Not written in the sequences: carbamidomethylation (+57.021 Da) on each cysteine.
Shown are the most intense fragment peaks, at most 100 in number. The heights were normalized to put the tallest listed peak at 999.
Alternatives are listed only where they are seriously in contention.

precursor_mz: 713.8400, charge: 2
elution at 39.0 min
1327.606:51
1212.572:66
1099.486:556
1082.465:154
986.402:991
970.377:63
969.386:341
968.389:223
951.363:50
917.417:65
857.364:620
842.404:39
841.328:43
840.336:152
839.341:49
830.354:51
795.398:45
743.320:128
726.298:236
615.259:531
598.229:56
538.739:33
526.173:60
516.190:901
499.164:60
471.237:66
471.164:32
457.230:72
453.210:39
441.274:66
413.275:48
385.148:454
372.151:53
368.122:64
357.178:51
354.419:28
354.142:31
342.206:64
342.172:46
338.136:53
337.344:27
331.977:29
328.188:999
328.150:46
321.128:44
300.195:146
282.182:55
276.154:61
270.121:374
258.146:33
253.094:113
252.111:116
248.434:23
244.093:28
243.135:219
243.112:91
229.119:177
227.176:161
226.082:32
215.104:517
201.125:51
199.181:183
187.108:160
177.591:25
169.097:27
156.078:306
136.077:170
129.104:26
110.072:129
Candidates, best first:
* VDILENQVMDNH: 99%
PTMs: none; Intensity explained: 88%; Species: Homo sapiens; Observed mass: 1425.665 Da
Fragment matches: y1 (156.08); y2 (270.12); y3 (385.15); y4 (516.19); y5 (615.26); y6 (743.32); y7 (857.36); y8 (986.40); y9 (1099.49); y10 (1212.57); y11 (1327.61); b2 (215.10); b3 (328.19); b4 (441.27); y2-H2O (252.11); y2-NH3 (253.09); y3-NH3 (368.12); y4-NH3 (499.16); y5-NH3 (598.23); y6-NH3 (726.30); y7-NH3 (840.34); y8-H2O (968.39); y8-NH3 (969.39); y9-NH3 (1082.47); b7-NH3 (795.40); a2 (187.11); a3 (300.20); a4 (413.28); int(IL-CO) (199.18); int(DI-CO) (201.13); int(EN-H2O) (226.08); int(IL) (227.18); int(DI) (229.12); int(NQ) (243.11); int(LE) (243.14); int(EN) (244.09); int(DIL) (342.21); int(ENQ-H2O) (354.14); int(LEN) (357.18); int(ENQ) (372.15); Imm-H (110.07)

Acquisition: The sample is from Homo sapiens. Fragmented by HCD.